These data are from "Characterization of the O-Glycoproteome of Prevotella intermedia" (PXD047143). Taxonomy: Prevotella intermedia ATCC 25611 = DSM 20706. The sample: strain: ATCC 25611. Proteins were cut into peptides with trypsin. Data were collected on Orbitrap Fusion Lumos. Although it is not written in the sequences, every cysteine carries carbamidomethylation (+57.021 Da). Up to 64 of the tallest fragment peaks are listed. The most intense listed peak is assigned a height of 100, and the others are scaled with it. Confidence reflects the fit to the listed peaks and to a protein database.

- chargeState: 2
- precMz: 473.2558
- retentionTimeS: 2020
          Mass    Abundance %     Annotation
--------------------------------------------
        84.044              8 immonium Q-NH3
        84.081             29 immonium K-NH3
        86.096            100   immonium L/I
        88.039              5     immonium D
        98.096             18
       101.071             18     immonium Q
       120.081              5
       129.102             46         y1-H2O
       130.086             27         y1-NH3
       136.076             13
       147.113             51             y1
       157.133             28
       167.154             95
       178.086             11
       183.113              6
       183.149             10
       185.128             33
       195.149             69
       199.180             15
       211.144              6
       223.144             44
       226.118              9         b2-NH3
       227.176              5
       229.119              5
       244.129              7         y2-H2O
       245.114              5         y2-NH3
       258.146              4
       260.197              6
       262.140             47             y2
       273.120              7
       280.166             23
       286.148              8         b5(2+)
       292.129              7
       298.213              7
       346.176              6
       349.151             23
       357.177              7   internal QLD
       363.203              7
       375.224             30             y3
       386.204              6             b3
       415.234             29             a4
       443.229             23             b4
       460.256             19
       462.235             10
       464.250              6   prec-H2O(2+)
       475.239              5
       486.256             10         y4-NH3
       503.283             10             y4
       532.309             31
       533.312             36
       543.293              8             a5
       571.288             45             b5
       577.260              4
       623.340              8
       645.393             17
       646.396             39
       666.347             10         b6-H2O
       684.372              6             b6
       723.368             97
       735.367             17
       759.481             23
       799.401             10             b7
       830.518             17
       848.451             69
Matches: {"KNE[+14.0157]GQLDK": "fairly confident, 90%"}
Elemental formula: C39H68N12O15
Calculated mass: 944.4927 Da
Mass error: +4.6 ppm
Explained intensity: 40%
Precursor neutral mass: 944.497 Da
Order not fixed by the main ion series: K1-E3